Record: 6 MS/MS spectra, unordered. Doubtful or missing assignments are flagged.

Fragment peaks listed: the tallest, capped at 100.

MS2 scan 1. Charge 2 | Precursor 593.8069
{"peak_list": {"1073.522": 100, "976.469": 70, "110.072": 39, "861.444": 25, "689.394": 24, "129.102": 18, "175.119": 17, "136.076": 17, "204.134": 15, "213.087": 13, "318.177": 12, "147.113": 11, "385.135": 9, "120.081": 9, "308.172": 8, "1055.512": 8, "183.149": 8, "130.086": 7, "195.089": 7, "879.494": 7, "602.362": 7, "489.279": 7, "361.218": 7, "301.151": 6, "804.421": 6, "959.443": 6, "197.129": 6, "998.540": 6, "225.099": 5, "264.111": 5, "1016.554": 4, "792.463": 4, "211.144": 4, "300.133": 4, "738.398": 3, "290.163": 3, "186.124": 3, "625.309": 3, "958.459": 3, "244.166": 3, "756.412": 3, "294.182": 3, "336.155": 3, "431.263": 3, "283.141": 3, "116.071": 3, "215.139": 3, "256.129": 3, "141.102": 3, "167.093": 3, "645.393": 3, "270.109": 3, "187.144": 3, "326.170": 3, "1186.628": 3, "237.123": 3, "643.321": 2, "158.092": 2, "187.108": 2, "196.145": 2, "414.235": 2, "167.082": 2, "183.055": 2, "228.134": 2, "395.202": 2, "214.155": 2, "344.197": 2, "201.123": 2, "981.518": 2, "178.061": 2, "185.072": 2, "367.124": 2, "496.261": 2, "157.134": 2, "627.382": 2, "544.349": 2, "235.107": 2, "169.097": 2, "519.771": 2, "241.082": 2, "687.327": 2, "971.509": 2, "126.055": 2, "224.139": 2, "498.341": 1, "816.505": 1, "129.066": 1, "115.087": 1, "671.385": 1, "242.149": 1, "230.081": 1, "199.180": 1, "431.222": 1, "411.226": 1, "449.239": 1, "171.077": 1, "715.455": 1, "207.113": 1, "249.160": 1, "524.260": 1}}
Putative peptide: IPN[Deamidated]GDSLQSVR
Probability: 0.99
Mods: deamidation on N3; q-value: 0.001; Neutral mass: 1185.599 Da; Order taken from the database: S9-V10
What each peak is: 175.119 = y1 +R, 361.218 = y3 +SV, 489.279 = y4 +Q, 602.362 = y5 +L, 689.394 = y6 +S, 804.421 = y7 +D, 861.444 = y8 +G, 431.222 = y8++, 976.469 = y9 +N[Deamidated], 1073.522 = y10 +P, 211.144 = b2 +IP, 326.170 = b3 +N[Deamidated], 158.092 = y1-NH3, 344.197 = y3-NH3, 671.385 = y6-H2O, 958.459 = y9-H2O, 959.443 = y9-NH3, 1055.512 = y10-H2O, 183.149 = a2, 169.097 = int. SV-H2O, 187.108 = int. SV, 201.123 = int. SL, 213.087 = int. PN[Deamidated], 214.155 = int. LQ-CO, 242.149 = int. LQ, 270.109 = int. PN[Deamidated]G, 385.135 = int. PN[Deamidated]GD

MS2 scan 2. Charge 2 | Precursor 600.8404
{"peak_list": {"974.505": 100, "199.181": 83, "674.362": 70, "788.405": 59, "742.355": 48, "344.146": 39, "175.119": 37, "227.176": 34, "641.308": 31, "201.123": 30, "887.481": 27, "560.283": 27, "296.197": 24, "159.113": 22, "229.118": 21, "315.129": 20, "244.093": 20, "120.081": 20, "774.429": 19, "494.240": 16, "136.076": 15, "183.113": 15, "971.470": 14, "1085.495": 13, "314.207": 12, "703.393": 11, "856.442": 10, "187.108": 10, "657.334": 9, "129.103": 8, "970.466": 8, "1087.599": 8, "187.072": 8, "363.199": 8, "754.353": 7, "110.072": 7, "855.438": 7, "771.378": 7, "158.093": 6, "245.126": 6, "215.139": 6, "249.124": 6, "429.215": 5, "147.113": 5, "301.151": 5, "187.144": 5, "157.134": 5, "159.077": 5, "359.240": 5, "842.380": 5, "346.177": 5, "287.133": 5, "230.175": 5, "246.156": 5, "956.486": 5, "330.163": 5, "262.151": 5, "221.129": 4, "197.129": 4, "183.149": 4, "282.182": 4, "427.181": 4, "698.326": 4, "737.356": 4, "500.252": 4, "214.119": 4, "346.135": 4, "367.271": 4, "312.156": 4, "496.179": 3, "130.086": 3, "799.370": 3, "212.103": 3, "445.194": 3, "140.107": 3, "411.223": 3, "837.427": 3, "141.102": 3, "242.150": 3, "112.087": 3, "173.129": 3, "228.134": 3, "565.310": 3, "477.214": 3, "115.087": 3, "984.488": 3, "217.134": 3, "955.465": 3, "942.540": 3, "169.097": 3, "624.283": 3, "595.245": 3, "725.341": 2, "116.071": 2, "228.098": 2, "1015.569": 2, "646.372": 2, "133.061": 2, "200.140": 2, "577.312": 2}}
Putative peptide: LLSVNPW[Dioxidation]LAR
Probability: 0.90
Mods: dioxidation on W7; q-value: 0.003; Neutral mass: 1199.666 Da; Order taken from the database: none
What each peak is: 175.119 = y1 +R, 246.156 = y2 +A, 359.240 = y3 +L, 577.312 = y4 +W[Dioxidation], 674.362 = y5 +P, 788.405 = y6 +N, 887.481 = y7 +V, 974.505 = y8 +S, 1087.599 = y9 +L, 227.176 = b2 +LL, 314.207 = b3 +S, 158.093 = y1-NH3, 560.283 = y4-NH3, 657.334 = y5-NH3, 771.378 = y6-NH3, 296.197 = b3-H2O, 199.181 = a2, 159.113 = int. SV-CO, 169.097 = int. SV-H2O, 173.129 = int. LS-CO, 183.113 = int. LS-H2O, 187.108 = int. SV, 201.123 = int. LS, 212.103 = int. NP, 214.119 = int. VN, 301.151 = int. SVN, 429.215 = int. PW[Dioxidation]L, 500.252 = int. PW[Dioxidation]LA, 112.087 = imm. R-NH3

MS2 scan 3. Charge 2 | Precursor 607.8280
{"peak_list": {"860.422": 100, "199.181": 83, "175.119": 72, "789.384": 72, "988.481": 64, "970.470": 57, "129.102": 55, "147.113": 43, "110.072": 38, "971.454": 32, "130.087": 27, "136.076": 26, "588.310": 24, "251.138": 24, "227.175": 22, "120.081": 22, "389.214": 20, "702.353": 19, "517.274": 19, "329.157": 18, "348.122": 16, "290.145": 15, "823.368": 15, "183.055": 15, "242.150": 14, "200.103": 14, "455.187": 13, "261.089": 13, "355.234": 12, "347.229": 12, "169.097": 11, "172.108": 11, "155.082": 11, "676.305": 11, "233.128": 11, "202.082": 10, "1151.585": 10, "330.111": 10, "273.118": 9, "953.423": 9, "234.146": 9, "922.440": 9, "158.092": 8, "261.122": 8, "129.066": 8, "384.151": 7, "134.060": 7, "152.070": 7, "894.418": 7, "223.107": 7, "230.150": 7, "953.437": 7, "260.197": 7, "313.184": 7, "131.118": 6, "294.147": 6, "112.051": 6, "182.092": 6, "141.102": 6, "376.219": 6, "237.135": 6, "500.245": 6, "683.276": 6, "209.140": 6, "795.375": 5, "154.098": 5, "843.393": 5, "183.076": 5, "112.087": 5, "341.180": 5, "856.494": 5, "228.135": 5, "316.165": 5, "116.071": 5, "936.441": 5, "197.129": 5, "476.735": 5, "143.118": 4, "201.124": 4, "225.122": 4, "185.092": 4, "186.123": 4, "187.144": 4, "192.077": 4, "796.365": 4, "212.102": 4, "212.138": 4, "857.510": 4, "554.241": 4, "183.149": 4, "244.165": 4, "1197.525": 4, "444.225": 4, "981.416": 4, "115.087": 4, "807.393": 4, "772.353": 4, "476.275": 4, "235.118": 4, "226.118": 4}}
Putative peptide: LLQASNAQVDR
Probability: 0.99
Mods: none; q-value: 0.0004; Neutral mass: 1213.641 Da; Specificity: one end was not made by the enzyme; Order taken from the database: none
What each peak is: 175.119 = y1 +R, 290.145 = y2 +D, 389.214 = y3 +V, 517.274 = y4 +Q, 588.310 = y5 +A, 702.353 = y6 +N, 789.384 = y7 +S, 860.422 = y8 +A, 988.481 = y9 +Q, 227.175 = b2 +LL, 355.234 = b3 +Q, 158.092 = y1-NH3, 273.118 = y2-NH3, 500.245 = y4-NH3, 772.353 = y7-NH3, 843.393 = y8-NH3, 970.470 = y9-H2O, 971.454 = y9-NH3, 199.181 = a2, 172.108 = int. QA-CO, 200.103 = int. QA, 202.082 = int. SN, 228.135 = int. QV, 242.150 = int. LQ, 313.184 = int. LQA, 112.087 = imm. R-NH3

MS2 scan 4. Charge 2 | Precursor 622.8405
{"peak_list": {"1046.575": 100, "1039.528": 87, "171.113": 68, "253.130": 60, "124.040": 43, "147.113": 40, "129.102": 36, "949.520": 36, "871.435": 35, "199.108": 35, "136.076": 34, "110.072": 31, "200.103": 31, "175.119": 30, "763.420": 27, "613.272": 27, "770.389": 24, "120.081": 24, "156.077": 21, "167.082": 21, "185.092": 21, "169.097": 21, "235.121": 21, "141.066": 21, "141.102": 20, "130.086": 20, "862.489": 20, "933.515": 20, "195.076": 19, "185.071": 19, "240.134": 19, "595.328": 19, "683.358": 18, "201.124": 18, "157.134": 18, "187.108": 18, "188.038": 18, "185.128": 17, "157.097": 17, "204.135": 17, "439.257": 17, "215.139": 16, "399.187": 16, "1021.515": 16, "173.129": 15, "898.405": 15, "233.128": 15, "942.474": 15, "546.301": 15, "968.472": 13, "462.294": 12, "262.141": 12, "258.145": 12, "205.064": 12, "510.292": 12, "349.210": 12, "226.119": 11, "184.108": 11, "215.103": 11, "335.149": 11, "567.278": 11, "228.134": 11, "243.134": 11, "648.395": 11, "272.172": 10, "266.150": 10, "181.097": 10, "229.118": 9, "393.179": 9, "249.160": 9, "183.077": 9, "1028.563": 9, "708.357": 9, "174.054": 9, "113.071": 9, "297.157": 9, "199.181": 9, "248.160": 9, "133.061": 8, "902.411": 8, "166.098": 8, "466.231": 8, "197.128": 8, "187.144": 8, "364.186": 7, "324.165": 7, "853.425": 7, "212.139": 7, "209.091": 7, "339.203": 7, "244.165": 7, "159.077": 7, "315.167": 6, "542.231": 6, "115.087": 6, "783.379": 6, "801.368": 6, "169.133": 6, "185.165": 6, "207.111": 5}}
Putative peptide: PTPSVDSVLTTK
Probability: 0.99
Mods: none; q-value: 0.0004; Neutral mass: 1243.666 Da; Specificity: one end was not made by the enzyme; Order taken from the database: P1-T2, S7-V8
What each peak is: 147.113 = y1 +K, 248.160 = y2 +T, 349.210 = y3 +T, 462.294 = y4 +L, 648.395 = y6 +SV, 763.420 = y7 +D, 862.489 = y8 +V, 949.520 = y9 +S, 1046.575 = y10 +P, 199.108 = b2 +PT, 129.102 = y1-H2O, 130.086 = y1-NH3, 1028.563 = y10-H2O, 181.097 = b2-H2O, 171.113 = a2, 399.187 = int. PSVD

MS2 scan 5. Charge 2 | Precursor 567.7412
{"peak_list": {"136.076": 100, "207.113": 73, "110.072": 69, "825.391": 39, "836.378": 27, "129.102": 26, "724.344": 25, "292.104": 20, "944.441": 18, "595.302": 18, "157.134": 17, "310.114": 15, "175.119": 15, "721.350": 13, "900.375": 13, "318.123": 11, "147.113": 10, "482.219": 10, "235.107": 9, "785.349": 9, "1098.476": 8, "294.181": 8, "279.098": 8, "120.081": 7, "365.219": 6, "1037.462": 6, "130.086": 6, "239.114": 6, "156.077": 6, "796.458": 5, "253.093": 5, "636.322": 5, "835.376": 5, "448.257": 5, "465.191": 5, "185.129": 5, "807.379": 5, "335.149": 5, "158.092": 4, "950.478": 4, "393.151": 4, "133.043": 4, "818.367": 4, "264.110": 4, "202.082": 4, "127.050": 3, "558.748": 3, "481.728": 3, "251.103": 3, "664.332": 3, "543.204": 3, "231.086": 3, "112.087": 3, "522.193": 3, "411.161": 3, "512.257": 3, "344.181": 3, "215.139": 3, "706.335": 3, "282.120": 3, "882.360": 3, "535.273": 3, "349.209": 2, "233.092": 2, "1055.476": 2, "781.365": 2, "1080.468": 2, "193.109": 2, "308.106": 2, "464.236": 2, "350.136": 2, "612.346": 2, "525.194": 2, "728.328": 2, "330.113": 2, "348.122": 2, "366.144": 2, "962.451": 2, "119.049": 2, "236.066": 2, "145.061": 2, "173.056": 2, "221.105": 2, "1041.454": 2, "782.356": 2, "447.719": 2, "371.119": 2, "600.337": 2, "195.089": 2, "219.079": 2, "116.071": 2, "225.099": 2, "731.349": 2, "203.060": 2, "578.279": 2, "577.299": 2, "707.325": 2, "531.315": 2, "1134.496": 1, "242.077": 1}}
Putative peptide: AYDGSEM[Oxidation]AFK
Probability: 0.85
Next best: another sequence or form 0.15
Mods: oxidation on M7; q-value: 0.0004; Neutral mass: 1133.468 Da; Order taken from the database: A1-Y2, S5-E6
What each peak is: 147.113 = y1 +K, 294.181 = y2 +F, 365.219 = y3 +A, 512.257 = y4 +M[Oxidation], 728.328 = y6 +SE, 785.349 = y7 +G, 900.375 = y8 +D, 235.107 = b2 +AY, 350.136 = b3 +D, 129.102 = y1-H2O, 130.086 = y1-NH3, 448.257 = y4-CH4SO, 577.299 = y5-CH4SO, 664.332 = y6-CH4SO, 721.350 = y7-CH4SO, 836.378 = y8-CH4SO, 882.360 = y8-H2O, 207.113 = a2, 330.113 = int. EM[Oxidation]A-H2O, 348.122 = int. EM[Oxidation]A, 120.081 = imm. F, 136.076 = imm. Y

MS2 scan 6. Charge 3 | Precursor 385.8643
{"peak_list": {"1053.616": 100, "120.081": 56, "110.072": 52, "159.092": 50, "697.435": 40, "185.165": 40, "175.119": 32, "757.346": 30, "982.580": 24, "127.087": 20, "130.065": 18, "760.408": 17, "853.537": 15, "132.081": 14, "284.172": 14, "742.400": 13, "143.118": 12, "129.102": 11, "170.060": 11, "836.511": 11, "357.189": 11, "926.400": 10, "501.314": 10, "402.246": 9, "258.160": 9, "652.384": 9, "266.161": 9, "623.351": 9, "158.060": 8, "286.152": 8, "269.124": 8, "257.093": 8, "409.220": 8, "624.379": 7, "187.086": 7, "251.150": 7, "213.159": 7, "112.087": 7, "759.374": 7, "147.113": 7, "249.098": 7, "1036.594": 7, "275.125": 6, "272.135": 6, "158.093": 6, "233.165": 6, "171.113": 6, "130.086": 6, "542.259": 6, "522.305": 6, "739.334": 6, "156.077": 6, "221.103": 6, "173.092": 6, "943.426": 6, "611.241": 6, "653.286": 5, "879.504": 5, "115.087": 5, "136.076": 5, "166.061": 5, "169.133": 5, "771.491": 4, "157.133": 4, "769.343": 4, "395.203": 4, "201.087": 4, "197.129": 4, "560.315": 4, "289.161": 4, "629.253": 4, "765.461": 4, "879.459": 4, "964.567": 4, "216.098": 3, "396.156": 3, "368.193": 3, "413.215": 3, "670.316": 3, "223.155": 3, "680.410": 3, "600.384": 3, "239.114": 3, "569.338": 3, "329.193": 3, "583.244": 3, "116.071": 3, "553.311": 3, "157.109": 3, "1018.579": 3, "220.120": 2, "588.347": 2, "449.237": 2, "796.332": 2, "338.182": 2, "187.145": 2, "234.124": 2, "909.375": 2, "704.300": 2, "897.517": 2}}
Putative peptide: IVWSQEEHK
Probability: 0.60
Next best: LVWSQEEHK 0.35
Neutral mass: 1154.571 Da
What each peak is for the first candidate: 147.113 = y1 +K, 284.172 = y2 +H, 413.215 = y3 +E, 542.259 = y4 +E, 670.316 = y5 +Q, 757.346 = y6 +S, 943.426 = y7 +W, 213.159 = b2 +IV, 129.102 = y1-H2O, 130.086 = y1-NH3, 266.161 = y2-H2O, 395.203 = y3-H2O, 653.286 = y5-NH3, 739.334 = y6-H2O, 926.400 = y7-NH3, 185.165 = a2, 110.072 = imm. H, 159.092 = imm. W

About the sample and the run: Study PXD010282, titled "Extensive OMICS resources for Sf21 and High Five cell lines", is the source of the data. The study's record names Spodoptera frugiperda and Trichoplusia ni. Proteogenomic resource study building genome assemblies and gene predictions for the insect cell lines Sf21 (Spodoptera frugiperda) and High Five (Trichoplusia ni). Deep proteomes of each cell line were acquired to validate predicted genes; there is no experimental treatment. Proteins were subjected to digestion with trypsin. Multiply charged fragments may be listed at their singly charged m/z, since the data were charge-deconvoluted.